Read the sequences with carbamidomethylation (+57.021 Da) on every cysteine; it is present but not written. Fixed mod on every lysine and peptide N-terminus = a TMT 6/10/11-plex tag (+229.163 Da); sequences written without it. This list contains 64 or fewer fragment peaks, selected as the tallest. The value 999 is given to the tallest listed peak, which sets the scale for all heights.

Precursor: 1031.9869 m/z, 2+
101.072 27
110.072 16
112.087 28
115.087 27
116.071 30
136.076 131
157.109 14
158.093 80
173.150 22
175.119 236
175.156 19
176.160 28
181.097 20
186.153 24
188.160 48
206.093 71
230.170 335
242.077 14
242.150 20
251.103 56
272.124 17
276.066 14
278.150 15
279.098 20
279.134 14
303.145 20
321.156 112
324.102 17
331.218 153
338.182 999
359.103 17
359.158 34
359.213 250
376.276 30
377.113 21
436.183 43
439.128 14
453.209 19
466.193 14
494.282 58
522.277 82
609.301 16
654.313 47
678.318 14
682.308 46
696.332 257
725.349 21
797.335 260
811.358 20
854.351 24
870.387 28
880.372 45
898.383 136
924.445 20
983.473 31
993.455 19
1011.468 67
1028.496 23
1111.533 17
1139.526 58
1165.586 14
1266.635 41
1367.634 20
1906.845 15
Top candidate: EYCDTLQLDSGVDYR (99%)
Formula: C85[13C]4H136N21[15N]O32S; Bonds covered: 13 of 14; Protein match: AFG1-like ATPase (Afg1l, Q3V384); Location: 270-284; Organism: Mus musculus; Measured neutral mass: 2061.959 Da; Residues whose order the peaks leave open: G11-V12
Fragment ions: y2 = 338.182, tag ion = 230.170, b4 = 797.335, y6 = 696.332, b1 = 359.213, y1 = 175.119, a1 = 331.218, b5 = 898.383, imm. Y = 136.076, y2-NH3 = 321.156, b2 = 522.277, y1-NH3 = 158.093, b6 = 1011.468, b7 = 1139.526, a2 = 494.282, internal DY-CO = 251.103, a3 = 654.313, b3 = 682.308, b5-H2O = 880.372, y3-NH3 = 436.183, y11 = 1266.635, internal DSGV = 359.158, a6 = 983.473, imm. R-NH3 = 112.087, a5 = 870.387, imm. Q = 101.072, internal CDT = 377.113, y8 = 924.445, y7 = 811.358, internal LQ = 242.150, b9 = 1367.634, internal DY = 279.098, y3 = 453.209, b6-H2O = 993.455, internal CDT-H2O = 359.103, a7 = 1111.533, internal GVD = 272.124, internal YC = 324.102, y5 = 609.301, internal YCD = 439.128, internal CD = 276.066, y1-H2O = 157.109, y10 = 1165.586, y6-H2O = 678.318

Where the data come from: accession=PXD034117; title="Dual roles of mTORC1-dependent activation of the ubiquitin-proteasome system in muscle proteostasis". The sample derives from Mus musculus. Recorded for this sample: material: skeletal muscle. The enzyme used for digestion was trypsin. The experiment used Q Exactive HF as its mass spectrometer.